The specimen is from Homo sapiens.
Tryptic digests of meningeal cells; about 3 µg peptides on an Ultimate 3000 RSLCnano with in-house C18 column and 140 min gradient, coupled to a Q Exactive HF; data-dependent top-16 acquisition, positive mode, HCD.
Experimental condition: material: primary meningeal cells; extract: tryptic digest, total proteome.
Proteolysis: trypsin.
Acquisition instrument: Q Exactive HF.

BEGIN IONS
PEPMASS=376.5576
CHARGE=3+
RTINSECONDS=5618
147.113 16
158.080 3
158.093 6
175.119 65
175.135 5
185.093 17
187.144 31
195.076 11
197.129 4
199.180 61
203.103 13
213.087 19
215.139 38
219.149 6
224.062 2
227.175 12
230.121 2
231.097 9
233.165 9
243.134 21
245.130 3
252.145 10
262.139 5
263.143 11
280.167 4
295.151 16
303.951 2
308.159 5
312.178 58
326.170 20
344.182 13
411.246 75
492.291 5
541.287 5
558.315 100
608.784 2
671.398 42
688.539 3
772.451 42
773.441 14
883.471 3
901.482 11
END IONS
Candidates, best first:
  LLETLFVHR (99%)
Calculated mass: 1126.6499 Da
Mass error: +1.0 ppm
Matched intensity: 83%
From protein: Very-long-chain enoyl-CoA reductase (TECR, Q9NZ01)
Organism: Homo sapiens
Neutral mass: 1126.651 Da
What each peak is: 158.093 -> y1-NH3, 175.119 -> y1, 187.144 -> TL-CO internal, 197.129 -> TL-H2O internal, 199.180 -> a2, 203.103 -> ET-CO internal, 213.087 -> ET-H2O internal, 215.139 -> TL internal, 227.175 -> b2, 231.097 -> ET internal, 243.134 -> LE internal, 295.151 -> y2-NH3, 312.178 -> y2, 326.170 -> LET-H2O internal, 344.182 -> LET internal, 411.246 -> y3, 541.287 -> y4-NH3, 558.315 -> y4, 671.398 -> y5, 772.451 -> y6, 883.471 -> y7-H2O, 901.482 -> y7